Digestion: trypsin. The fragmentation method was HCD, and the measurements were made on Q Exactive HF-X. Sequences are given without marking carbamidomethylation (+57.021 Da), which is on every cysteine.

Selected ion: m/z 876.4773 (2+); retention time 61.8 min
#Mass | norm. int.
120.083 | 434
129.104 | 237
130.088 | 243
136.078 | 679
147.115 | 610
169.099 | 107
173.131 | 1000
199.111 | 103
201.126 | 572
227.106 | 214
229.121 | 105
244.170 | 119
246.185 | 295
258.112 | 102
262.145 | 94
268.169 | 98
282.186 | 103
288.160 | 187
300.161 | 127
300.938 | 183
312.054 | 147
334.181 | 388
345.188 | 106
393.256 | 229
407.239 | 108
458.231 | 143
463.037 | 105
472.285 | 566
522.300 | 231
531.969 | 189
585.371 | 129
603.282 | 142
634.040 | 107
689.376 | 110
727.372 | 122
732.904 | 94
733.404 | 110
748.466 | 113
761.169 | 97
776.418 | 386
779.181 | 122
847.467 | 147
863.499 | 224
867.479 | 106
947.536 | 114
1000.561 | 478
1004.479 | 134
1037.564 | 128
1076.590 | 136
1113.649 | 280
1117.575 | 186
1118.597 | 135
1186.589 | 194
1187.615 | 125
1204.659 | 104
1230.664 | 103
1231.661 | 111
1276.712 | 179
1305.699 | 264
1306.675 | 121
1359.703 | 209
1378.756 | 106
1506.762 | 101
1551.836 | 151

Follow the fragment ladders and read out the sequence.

For the precursor at m/z 876.4773 in charge state 2+, the neutral mass is 1750.940 Da.

y-ion ladder, read starting at the C-terminus, from H2O plus a proton (19.018):
y1 147.115: +128.097 = K
y2 246.185: +99.070 = V
y3 393.256: +147.071 = F
y4 522.300: +129.044 = E
y6 748.466: +226.166 = a mass that would fit L/I + L/I
y7 863.499: +115.033 = D
y8 1000.561: +137.062 = H
y9 1113.649: +113.088 = L/I
y10 1276.712: +163.063 = Y
y ion 1551.836: +275.124 = perhaps F + Q, or K + M(+15.99) (order unknown)
Last y -> MH+ (whole peptide): 200.11 = perhaps L/I + S, or T + V (order unknown)

Here is the b series, read from the N-terminus and starting from a proton (1.007):
b2 201.126: +200.119 = perhaps L/I + S, or T + V (order unknown)
b3 288.160: +87.034 = S
b ion 1004.479: +716.319 = residues left unassigned
b ion 1117.575: +113.096 = L/I
b ion 1230.664: +113.089 = L/I
b ion 1359.703: +129.039 = E
b ion 1506.762: +147.059 = F
From the last b ion up to MH+ less water: 227.17 = perhaps K + V (order unknown)

The complement of y 1276.712 lies 188.08 from b 288.160: perhaps S + T (order unknown)

What the steps support is [gap 200.119]S[gap 188.08]YLHDLLEFVK; they leave the rest open. Read L as L or I.

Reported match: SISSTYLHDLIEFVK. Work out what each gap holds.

SI weighs 200.116, for the gap of 200.119.
ST weighs 188.080, for the gap of 188.08.
The peptide's calculated mass is 1750.914 Da.

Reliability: almost certain, 99%
Interpreted peaks: F immonium 120.083 | y1-H2O 129.104 | y1-NH3 130.088 | Y immonium 136.078 | y1 147.115 | a2 173.131 | b2 201.126 | internal DL 229.121 | y2 246.185 | b3 288.160 | y3 393.256 | b5-H2O 458.231 | y4 522.300 | y12^2+ 732.904 | y12^2+ iso1 733.404 | y6 748.466 | y13^2+ 776.418 | y7 863.499 | precursor-H2O^2+ 867.479 | y8 1000.561 | b9 1004.479 | y9 1113.649 | b10 1117.575 | b11 1230.664 | b11 iso1 1231.661 | y10 1276.712 | b12 1359.703 | b13 1506.762 | y13 1551.836